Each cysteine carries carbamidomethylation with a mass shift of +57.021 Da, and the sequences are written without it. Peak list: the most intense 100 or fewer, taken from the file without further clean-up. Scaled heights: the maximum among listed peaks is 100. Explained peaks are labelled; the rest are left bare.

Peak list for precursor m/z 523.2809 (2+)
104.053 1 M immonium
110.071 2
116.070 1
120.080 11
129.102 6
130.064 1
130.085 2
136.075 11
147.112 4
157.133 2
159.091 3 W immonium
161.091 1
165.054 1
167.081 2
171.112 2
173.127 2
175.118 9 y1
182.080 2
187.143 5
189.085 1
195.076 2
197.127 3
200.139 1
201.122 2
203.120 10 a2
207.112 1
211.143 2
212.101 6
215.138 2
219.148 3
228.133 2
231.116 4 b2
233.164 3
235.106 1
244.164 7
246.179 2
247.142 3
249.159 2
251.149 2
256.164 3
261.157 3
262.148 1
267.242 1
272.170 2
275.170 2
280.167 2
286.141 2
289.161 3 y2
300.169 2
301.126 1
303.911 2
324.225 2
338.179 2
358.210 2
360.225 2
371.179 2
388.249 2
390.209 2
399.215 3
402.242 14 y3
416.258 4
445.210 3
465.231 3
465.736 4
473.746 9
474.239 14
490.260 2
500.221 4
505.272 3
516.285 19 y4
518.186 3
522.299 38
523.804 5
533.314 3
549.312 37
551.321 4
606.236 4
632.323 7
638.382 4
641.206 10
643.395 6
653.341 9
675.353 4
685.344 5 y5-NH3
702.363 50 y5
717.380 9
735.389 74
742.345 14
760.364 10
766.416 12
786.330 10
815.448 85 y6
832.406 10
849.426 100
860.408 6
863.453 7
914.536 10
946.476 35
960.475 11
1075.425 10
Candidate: MVLWNLNR
Reliability: very high, 98%
Mods: none | Precursor error: -6.3 ppm | Intensity explained: 24% | Precursor neutral mass: 1044.547 Da | Order taken from the database: M1-V2

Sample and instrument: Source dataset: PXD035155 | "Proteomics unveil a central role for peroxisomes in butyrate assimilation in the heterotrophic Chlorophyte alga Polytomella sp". The biological source of the sample is Polytomella sp. SAG 198.80. Experimental condition: strain: SAG 198.80; material: cells; medium: HAP medium with acetate (1 gC/L); time: exponential growth phase. Cleavage enzyme: trypsin. What were the spectra measured on? Q Exactive HF.